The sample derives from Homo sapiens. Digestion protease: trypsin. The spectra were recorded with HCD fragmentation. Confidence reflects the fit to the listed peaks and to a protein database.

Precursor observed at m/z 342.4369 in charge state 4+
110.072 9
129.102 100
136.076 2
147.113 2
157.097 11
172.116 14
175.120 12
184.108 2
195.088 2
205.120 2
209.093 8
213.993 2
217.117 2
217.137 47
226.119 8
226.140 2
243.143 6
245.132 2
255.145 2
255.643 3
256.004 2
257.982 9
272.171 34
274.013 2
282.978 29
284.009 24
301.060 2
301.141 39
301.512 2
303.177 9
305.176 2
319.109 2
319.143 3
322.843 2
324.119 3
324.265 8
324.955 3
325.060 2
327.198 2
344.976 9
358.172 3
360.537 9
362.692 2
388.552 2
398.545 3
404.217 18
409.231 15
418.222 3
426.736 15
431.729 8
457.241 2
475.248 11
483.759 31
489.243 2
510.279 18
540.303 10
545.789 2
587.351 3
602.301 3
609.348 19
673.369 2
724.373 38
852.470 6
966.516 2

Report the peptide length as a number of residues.
12 amino acid residues.

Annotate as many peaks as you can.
{"175.120": "y1 +R", "272.171": "y2 +P", "409.231": "y3 +H", "205.120": "y3(2+)", "510.279": "y4 +T", "255.643": "y4(2+)", "609.348": "y5 +V", "305.176": "y5(2+)", "724.373": "y6 +D", "362.692": "y6(2+)", "852.470": "y7 +K", "426.736": "y7(2+)", "966.516": "y8 +N", "483.759": "y8(2+)", "322.843": "y8(3+)", "540.303": "y9(2+) +I", "360.537": "y9(3+)", "404.217": "y10(3+) +M", "157.097": "b2 +GV", "255.145": "y2-17", "418.222": "y7-17(2+)", "475.248": "y8-17(2+)", "129.102": "a2", "217.137": "int. MI-28", "243.143": "int. NK", "245.132": "int. MI", "358.172": "int. NKD", "457.241": "int. NKDV", "110.072": "immonium H"}

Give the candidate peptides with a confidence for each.
GVMINKDVTHPR
P(correct): 99%

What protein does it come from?
T-complex protein 1 subunit gamma (CCT3, P49368), residues 217 to 228.

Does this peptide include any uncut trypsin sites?
The count is 1, after K6.

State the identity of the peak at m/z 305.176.
Peak at m/z 305.176, assigned y5(2+): the last 5 residues (VTHPR), charge 2+.

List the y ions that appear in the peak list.
y1, y2, y3, y4, y5, y6, y7, y8, y9 and y10.